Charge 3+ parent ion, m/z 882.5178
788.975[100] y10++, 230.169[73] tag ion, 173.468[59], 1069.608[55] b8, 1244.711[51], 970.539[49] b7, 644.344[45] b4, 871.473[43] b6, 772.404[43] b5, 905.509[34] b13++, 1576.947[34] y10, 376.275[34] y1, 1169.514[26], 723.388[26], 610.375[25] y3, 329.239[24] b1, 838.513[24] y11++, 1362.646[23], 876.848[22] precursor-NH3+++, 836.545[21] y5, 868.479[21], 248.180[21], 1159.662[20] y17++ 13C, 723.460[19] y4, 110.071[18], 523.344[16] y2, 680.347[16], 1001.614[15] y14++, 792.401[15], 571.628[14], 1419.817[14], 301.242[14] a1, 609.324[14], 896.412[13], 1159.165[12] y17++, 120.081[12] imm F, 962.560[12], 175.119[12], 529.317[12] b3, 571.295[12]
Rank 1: (tmt)-VAEDQVVVPGK(tmt)NDILSFK(tmt)
Reliability: near certain
PTMs: a TMT 6/10/11-plex tag on the N-terminus, a TMT 6/10/11-plex tag on K11 and a TMT 6/10/11-plex tag on K18
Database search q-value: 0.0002
Precursor neutral mass: 2644.532 Da
Residues the ladder does not order: A2-E3, P9-D13

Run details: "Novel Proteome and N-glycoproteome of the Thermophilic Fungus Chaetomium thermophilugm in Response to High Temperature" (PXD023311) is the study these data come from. The sample is from Thermochaetoides thermophila. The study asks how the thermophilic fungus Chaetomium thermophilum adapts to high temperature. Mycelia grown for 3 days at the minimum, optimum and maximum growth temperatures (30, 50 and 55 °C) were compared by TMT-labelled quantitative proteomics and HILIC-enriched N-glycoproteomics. Recorded for this sample: strain: CGMCC 3.17990; material: mycelium; medium: CCM medium; time: 3 days growth; temperature: 30, 50 and 55 °C mixed in one TMT set; fraction: 9. Enzymatic digestion was performed using trypsin. Spectra were acquired by HCD fragmentation; the instrument was Q Exactive Plus.